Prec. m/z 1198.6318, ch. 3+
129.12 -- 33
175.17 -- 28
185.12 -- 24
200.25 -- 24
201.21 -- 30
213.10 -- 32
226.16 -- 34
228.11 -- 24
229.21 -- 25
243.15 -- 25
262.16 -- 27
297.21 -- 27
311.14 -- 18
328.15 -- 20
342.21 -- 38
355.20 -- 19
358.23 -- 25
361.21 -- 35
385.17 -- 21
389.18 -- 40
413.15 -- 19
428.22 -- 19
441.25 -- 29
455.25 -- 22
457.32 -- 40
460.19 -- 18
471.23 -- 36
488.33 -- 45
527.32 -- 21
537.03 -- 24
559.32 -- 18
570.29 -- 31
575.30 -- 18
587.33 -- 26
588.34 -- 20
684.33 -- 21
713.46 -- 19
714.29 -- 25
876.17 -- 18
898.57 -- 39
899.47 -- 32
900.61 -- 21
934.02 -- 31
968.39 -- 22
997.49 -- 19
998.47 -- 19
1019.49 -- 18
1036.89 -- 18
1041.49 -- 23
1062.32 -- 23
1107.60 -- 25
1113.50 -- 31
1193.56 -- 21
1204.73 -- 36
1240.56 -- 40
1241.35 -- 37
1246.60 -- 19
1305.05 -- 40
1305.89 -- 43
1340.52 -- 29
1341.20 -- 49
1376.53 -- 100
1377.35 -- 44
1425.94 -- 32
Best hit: EKPQYVVAAESGVIAADALIAAAERGDSEVLPTPR
Estimated confidence: very likely
Mods: none | Precursor error: -0.0 ppm | Bonds covered: 6 of 34 | Protein match: Phosphoribosylglycinamide formyltransferase 2 Purt (purT, I7F6L3) | Location: 157-191 | Neutral mass: 3592.874 Da
Fragment matches: y1 at 175.17, b3 at 355.20, a4 at 455.25, y8 at 898.57, b9-H2O at 968.39, y21++ at 1062.32, y25++ at 1240.56, y26++ at 1305.05

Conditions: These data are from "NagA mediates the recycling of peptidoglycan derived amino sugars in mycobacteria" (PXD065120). Biological source: Mycolicibacterium smegmatis. Whole-cell proteomics of Mycobacterium smegmatis wild type and a nagA deletion mutant grown in 7H9 medium to mid-exponential phase. The study asks how loss of the GlcNAc-6-P deacetylase NagA changes cell wall related protein abundance. Sample conditions: material: whole cells; medium: Middlebrook 7H9; time: mid-exponential phase (OD600 0.8); genotype: nagA deletion mutant. The proteins underwent trypsin digestion. MS/MS acquired on Orbitrap Fusion. Low-resolution MS/MS; allow 0.5 m/z on fragment masses.